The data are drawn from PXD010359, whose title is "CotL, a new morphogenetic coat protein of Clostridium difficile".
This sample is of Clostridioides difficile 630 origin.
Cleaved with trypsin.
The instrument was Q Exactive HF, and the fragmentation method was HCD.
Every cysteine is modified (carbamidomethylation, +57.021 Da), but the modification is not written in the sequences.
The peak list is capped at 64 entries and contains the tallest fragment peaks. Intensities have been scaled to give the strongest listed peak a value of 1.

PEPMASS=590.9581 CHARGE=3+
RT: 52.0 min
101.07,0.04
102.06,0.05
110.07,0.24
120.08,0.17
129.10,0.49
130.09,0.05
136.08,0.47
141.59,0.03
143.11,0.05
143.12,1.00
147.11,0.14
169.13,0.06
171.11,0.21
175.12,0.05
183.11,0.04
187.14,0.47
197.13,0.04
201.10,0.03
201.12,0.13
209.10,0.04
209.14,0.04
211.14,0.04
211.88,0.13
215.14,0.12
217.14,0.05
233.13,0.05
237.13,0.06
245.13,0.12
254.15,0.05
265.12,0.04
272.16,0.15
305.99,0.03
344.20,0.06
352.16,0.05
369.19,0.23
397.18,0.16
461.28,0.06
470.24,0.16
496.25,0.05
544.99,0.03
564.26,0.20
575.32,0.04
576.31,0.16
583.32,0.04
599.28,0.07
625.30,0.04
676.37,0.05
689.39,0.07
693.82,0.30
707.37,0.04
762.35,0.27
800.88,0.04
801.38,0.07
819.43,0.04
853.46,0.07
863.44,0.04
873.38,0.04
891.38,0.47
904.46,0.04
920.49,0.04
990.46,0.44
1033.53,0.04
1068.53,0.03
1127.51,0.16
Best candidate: GITISTAHVEYETPN(-17.03)R
Confidence: 0.75
Observed mass: 1769.852 Da
Interpreted peaks:
102.06  imm(E)
110.07  imm(H)
136.08  imm(Y)
143.12  a2
171.11  b2
175.12  y1
183.11  internal IS-H2O
187.14  internal IT-CO
197.13  internal IT-H2O
201.12  internal IS
209.10  internal AH
209.14  internal HV-CO
215.14  internal IT
237.13  internal HV
254.15  b3-H2O
272.16  b3
352.16  y3-NH3
369.19  y3
397.18  internal STAH
470.24  y4
564.26  y9++
599.28  y5
693.82  y12++
762.35  y6
800.88  y14++
873.38  y7-H2O
891.38  y7
990.46  y8
1127.51  y9